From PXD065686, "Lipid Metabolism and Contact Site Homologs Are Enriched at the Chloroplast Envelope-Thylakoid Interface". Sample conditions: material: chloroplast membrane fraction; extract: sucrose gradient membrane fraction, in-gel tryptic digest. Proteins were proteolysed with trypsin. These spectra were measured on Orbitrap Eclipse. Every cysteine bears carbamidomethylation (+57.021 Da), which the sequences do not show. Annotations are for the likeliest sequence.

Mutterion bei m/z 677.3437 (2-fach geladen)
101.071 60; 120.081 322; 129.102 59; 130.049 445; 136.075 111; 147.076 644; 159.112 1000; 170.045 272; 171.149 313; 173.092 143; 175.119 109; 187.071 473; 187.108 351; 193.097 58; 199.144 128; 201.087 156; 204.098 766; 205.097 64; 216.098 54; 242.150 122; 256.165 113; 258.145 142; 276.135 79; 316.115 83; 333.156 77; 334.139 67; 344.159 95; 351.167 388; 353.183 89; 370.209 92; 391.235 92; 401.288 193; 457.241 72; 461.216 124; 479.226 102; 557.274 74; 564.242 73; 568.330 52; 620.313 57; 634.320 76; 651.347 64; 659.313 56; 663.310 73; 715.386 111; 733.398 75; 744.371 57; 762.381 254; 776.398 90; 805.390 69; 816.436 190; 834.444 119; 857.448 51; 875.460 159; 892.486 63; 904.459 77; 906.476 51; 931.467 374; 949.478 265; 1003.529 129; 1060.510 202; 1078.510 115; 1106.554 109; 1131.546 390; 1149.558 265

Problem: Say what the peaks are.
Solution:
147.076: y(1) +Q
204.098: y(2) +G
351.167: y(3) +F
479.226: y(4) +Q
199.144: b(2) +VV
256.165: b(3) +G
634.320: b(6) +YSQ
762.381: b(7) +Q
875.460: b(8) +L
1003.529: b(9) +Q
130.049: y(1)-NH3
187.071: y(2)-NH3
333.156: y(3)-H2O
334.139: y(3)-NH3
461.216: y(4)-H2O
744.371: b(7)-H2O
857.448: b(8)-H2O
171.149: a(2)
205.097: int FG
216.098: int SQ
242.150: int QL
276.135: int QF
344.159: int SQQ
370.209: int QQL
457.241: int SQQL
101.071: immonium Q
120.081: immonium F
136.075: immonium Y

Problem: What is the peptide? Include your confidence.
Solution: VVGYSQQLQFGQ - 0.99

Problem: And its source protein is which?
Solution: AIG1-type G domain-containing protein (KIW84_014572, A0A9D5GZA4, Pisum sativum), residues 1444 to 1455.